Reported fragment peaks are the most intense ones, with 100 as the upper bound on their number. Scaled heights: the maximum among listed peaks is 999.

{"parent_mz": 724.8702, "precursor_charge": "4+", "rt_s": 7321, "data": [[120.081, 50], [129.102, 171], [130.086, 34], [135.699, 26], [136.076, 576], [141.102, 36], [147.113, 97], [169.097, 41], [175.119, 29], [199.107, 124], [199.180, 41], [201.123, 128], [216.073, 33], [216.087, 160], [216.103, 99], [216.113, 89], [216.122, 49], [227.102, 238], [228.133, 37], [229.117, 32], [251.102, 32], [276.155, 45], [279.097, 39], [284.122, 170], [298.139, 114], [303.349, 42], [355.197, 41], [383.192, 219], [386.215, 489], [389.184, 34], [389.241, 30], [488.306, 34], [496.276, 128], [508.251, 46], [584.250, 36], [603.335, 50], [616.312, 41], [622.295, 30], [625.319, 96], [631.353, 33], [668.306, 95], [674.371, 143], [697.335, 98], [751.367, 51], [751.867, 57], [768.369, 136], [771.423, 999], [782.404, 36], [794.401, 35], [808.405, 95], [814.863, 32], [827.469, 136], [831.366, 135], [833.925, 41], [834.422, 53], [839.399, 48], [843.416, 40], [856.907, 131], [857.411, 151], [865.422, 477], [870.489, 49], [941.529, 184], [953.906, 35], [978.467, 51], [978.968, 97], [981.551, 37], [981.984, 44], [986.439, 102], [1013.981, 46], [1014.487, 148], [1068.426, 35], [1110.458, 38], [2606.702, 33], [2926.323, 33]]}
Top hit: DIAM(ox)HIAAM(ox)KPQYLNPEAVPADVIEK
Assignment confidence: very high
PTMs: oxidation on M4 and oxidation on M9
Monoisotopic mass: 2895.4511 Da
Backbone bonds with an ion: 18 of 25
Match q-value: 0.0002
Annotated peaks: 129.102 -> y1-18, 130.086 -> y1-17, 136.076 -> imm(Y), 141.102 -> internal-PA-28, 147.113 -> y1, 169.097 -> internal-PA, 199.107 -> internal-PE-28, 201.123 -> a2, 227.102 -> internal-PE, 228.133 -> internal-LN, 229.117 -> b2, 276.155 -> y2, 284.122 -> internal-PAD, 298.139 -> internal-PEA, 383.192 -> b4-64, 386.215 -> y7^2, 389.184 -> internal-PQY, 389.241 -> y3, 488.306 -> y4, 496.276 -> internal-PADVI, 584.250 -> b5, 603.335 -> y5, 616.312 -> internal-PQYLN, 625.319 -> internal-PADVIE, 674.371 -> y6, 697.335 -> b6, 751.867 -> b13^2, 768.369 -> b7, 771.423 -> y7, 808.405 -> b14^2, 834.422 -> y15-18^2, 839.399 -> b8, 856.907 -> b15-17^2, 857.411 -> b15-17^2 iso1, 865.422 -> b15^2, 870.489 -> y8, 941.529 -> y9, 978.467 -> b17^2, 978.968 -> b17^2 iso1, 986.439 -> b9, 1013.981 -> b18^2

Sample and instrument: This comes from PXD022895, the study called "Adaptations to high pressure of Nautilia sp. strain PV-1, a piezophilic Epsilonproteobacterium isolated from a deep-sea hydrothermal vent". organism=Nautilia sp. PV-1. Sample details: strain: PV-1; material: cells; genome: NZ_CP026530. Peptides were generated by digestion with trypsin. Acquisition instrument: Q Exactive HF.